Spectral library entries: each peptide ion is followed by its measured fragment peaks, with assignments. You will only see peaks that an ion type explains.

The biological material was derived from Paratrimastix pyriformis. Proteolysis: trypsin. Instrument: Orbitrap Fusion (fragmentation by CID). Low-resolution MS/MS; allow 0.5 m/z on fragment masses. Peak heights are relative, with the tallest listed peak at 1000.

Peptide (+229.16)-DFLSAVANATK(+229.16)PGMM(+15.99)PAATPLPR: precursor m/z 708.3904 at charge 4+
411.89: 142 y8^2
431.97: 209 b6^2
467.47: 213 b7^2
482.28: 92 y4
483.21: 28 y4+i
560.01: 734 b9^2
583.33: 74 y5
584.37: 24 y5+i
605.41: 25 b3
610.44: 84 b10^2
628.02: 426 y12^2
654.32: 95 y6
655.34: 37 y6+i
763.43: 164 b5
764.48: 55 b5+i
789.33: 1000 b11^2
806.73: 174 y13^2
856.87: 281 y14^2 or b13-18^2
862.51: 90 b6
863.60: 36 b6+i
866.00: 27 b13^2
933.47: 53 b7
949.80: 159 y16^2
969.51: 20 y9
1005.52: 209 b15^2
1254.84: 170 y12
1255.78: 147 y12+i
Confidence: high
Alternatives: (+229.16)-DFLSAVANATK(+229.16)PGM(+15.99)MPAATPLPR [very low]

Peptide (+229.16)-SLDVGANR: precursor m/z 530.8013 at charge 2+
175.23: 41 y1
272.19: 34 y2-17
317.31: 41 b1
417.23: 36 y4
430.33: 35 b2
499.21: 46 y5-17
516.26: 1000 y5
517.20: 84 y5+i
522.06: 378 prec-18^2
545.27: 923 b3
546.29: 42 b3+i
631.36: 30 y6
644.39: 76 b4
645.50: 13 b4+i
701.40: 73 b5
744.39: 51 y7
772.44: 106 b6
886.65: 121 b7
Confidence: very high

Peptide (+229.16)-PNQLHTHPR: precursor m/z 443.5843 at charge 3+
175.16: 25 y1
272.30: 43 y2
324.37: 38 y5^2
409.27: 74 y3
410.41: 94 b5^2
437.78: 1000 prec-18^3
460.97: 51 b6^2
510.26: 143 y4
511.29: 42 y4+i
520.35: 23 b7-18^2
529.31: 23 b7^2
569.36: 101 b3
570.52: 14 b3+i
647.32: 87 y5
648.31: 37 y5+i
682.41: 97 b4
683.47: 41 b4+i
Confidence: very high

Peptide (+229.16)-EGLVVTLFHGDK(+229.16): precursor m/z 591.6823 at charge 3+
343.25: 415 y4^2
364.27: 24 b5^2
376.33: 265 y1
377.40: 12 y1+i
399.31: 87 b2-17
405.87: 281 b6-18^2
414.80: 108 b6^2
416.75: 146 y5^2
462.32: 171 b7-18^2
491.37: 148 y2
492.42: 15 y2+i
523.83: 56 y7^2
529.32: 72 b3
530.47: 16 b3+i
548.33: 1000 y3
549.45: 76 y3+i
585.64: 157 prec-18^3
613.43: 187 b9^2
628.38: 175 b4
629.49: 18 b4+i
642.00: 132 b10^2
685.40: 460 y4
686.51: 49 y4+i
708.18: 57 y11^2
727.48: 133 b5
728.60: 18 b5+i
828.62: 214 b6
832.59: 196 y5
945.58: 24 y6
1088.71: 326 b8
1089.70: 79 b8+i
Confidence: very high